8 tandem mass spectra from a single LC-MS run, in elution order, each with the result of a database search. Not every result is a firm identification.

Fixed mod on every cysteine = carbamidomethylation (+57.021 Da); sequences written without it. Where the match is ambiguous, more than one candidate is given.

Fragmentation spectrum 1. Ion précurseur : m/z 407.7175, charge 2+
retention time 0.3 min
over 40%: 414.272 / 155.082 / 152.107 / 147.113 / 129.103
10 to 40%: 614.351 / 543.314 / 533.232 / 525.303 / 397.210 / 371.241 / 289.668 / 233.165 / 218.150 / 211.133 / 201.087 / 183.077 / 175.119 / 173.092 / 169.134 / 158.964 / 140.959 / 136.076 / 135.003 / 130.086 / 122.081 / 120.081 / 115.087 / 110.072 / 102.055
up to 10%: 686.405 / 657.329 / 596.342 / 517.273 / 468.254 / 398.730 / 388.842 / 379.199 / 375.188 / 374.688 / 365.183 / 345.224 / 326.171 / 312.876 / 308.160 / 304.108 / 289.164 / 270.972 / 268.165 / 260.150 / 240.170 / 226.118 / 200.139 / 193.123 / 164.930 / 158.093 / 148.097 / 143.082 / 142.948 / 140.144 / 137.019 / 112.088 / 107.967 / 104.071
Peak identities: [(147.113, "y1 +K"), (218.150, "y2 +A"), (414.272, "y3 +K[Crotonyl]"), (543.314, "y4 +E"), (614.351, "y5 +A"), (201.087, "b2 +EA"), (129.103, "y1-H2O"), (130.086, "y1-NH3"), (200.139, "y2-H2O"), (525.303, "y4-H2O"), (596.342, "y5-H2O"), (183.077, "b2-H2O"), (102.055, "a1"), (173.092, "a2"), (379.199, "AEK[Crotonyl]-H2O internal"), (397.210, "AEK[Crotonyl] internal")]
Likeliest peptide: EAAEK[Crotonyl]AK, probability 90%
Formula: C35H59N9O13 | Error: -3.4 ppm | Share of listed intensity explained: 40% | Source protein: Chaperone protein DnaK (dnaK, P0A6Z0)

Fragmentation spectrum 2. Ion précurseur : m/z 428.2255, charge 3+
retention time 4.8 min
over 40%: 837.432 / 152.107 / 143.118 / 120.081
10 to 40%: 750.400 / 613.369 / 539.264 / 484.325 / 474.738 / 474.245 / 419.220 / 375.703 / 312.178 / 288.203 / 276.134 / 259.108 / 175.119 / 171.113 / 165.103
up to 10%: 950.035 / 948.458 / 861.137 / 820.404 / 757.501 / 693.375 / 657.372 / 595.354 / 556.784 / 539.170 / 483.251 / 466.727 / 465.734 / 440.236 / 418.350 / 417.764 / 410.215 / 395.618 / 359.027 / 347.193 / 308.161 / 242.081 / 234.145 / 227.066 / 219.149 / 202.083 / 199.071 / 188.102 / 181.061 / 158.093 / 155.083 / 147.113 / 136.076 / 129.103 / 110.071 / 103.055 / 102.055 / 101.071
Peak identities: none made
Likeliest peptide: no confident match

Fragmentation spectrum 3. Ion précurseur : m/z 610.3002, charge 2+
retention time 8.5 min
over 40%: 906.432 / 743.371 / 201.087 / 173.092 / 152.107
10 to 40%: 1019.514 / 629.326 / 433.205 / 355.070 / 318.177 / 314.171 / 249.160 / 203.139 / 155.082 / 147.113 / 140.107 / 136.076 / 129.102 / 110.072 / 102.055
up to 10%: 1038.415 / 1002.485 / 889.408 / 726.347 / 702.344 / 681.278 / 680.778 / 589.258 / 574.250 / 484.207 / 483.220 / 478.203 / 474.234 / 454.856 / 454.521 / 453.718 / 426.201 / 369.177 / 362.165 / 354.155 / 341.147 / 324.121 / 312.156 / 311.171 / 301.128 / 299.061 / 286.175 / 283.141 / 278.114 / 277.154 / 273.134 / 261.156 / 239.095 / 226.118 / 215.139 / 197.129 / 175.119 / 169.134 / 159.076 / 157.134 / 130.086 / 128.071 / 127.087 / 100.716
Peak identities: none made
Likeliest peptide: no peptide assigned

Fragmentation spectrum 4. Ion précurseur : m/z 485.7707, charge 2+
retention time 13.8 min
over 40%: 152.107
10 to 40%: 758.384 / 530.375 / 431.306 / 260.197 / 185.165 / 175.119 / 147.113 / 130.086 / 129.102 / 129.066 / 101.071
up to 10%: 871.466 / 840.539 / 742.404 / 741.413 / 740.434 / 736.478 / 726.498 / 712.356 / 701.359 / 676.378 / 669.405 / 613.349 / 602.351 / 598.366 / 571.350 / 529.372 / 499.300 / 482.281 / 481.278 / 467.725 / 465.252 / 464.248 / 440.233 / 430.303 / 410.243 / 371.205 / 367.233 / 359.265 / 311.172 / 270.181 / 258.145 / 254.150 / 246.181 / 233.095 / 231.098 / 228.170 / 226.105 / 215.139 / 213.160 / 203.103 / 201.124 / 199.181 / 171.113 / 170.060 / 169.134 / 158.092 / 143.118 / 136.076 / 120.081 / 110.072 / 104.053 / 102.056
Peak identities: [(175.119, "y1 +R"), (701.359, "y5"), (758.384, "y6 +G"), (871.466, "y7 +L"), (213.160, "b2 +VL"), (270.181, "b3 +G"), (158.092, "y1-NH3"), (185.165, "a2"), (136.076, "imm. Y")]
Likeliest peptide: VLGSLYYR, probability 60%

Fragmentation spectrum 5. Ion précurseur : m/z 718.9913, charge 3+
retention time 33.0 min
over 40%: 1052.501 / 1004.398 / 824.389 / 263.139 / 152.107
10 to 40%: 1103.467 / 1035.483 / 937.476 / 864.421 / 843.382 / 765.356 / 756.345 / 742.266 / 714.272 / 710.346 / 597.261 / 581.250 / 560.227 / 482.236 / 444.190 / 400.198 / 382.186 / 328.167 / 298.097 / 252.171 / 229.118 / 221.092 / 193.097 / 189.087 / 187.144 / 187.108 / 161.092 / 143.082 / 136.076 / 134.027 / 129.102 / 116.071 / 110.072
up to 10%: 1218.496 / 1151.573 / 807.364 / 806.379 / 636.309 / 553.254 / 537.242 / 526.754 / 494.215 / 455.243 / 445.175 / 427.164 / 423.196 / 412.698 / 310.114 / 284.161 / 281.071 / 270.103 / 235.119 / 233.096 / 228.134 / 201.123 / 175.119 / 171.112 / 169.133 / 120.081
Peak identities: none made
Likeliest peptide: unassigned

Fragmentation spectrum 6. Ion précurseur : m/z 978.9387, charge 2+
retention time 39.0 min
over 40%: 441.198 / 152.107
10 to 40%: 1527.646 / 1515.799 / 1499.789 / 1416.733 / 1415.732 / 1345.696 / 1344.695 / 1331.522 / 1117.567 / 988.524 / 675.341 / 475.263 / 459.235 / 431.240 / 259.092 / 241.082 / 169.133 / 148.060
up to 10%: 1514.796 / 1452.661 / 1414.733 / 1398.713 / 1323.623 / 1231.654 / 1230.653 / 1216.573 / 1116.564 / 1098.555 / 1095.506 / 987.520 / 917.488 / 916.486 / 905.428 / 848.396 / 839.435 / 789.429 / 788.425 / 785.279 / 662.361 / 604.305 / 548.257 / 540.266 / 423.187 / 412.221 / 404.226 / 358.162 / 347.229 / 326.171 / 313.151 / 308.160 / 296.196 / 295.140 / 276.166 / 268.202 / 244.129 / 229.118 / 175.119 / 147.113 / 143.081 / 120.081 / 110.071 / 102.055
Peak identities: none made
Likeliest peptide: unknown

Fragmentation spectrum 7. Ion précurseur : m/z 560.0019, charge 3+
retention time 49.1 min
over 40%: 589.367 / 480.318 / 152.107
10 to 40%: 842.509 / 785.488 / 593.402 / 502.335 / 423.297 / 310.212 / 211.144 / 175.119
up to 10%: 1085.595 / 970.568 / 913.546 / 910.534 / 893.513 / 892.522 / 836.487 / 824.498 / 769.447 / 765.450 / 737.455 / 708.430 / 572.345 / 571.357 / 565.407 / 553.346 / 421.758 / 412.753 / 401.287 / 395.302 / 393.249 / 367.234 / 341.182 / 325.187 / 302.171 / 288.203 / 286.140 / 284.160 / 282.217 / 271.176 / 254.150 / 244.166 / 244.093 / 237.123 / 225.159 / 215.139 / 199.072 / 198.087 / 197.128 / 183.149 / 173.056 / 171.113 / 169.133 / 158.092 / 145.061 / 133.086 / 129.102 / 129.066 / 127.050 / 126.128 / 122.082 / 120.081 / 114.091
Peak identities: none made
Likeliest peptide: none found

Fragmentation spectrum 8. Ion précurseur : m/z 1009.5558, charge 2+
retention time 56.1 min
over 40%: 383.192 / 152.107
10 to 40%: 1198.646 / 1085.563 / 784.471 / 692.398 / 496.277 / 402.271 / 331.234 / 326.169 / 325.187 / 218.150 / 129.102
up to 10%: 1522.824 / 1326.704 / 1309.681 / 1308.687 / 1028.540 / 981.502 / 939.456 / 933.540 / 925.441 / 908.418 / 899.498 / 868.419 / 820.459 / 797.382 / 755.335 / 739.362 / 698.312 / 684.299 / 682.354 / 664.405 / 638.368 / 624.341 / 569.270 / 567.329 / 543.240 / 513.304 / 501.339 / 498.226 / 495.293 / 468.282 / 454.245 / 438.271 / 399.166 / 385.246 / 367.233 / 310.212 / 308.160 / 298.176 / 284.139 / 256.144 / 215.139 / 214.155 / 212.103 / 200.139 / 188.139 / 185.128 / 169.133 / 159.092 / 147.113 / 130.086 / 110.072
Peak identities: none made
Likeliest peptide: no reliable match

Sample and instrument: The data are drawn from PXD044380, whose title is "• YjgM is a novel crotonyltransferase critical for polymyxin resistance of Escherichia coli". Source species: Escherichia coli. Whole-cell protein digested with trypsin; crotonyl-lysine peptides enriched with anti-crotonyl resin; nanoLC on a 15 cm C18 column with a 40 min gradient; NSI Q Exactive Plus MS/MS. Proteolysis was carried out with trypsin. The technique used to fragment the peptides was HCD.